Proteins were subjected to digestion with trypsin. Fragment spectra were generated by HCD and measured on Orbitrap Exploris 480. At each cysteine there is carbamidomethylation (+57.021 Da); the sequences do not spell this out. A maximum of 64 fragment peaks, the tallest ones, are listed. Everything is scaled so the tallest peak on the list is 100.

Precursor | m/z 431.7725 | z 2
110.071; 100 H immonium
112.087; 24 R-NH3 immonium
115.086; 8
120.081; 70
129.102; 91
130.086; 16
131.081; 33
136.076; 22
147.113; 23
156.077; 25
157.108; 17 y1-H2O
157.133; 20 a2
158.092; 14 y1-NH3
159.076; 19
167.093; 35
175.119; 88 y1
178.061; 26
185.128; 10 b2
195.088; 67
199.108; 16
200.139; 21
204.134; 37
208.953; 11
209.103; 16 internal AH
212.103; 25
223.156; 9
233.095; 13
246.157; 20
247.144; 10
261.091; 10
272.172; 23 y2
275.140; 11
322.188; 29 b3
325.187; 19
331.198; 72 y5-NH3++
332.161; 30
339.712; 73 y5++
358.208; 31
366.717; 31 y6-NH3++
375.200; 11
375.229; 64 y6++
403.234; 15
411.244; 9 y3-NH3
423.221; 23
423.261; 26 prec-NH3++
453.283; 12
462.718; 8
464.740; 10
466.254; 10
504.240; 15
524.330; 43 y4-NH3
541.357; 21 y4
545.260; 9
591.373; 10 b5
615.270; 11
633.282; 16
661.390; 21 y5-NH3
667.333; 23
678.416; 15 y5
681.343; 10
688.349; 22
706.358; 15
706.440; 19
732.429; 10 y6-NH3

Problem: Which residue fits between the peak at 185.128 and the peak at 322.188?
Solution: The step is 137.060; histidine (H) has residue mass 137.059 and matches it.

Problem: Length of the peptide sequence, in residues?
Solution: Number of residues: 7.

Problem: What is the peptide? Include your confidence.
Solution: IAHLRPR
Certainty: fairly high

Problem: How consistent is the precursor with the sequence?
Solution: Calc. m/z 431.7721, error +0.9 ppm.

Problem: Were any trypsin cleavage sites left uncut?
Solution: Missed cleavages: none.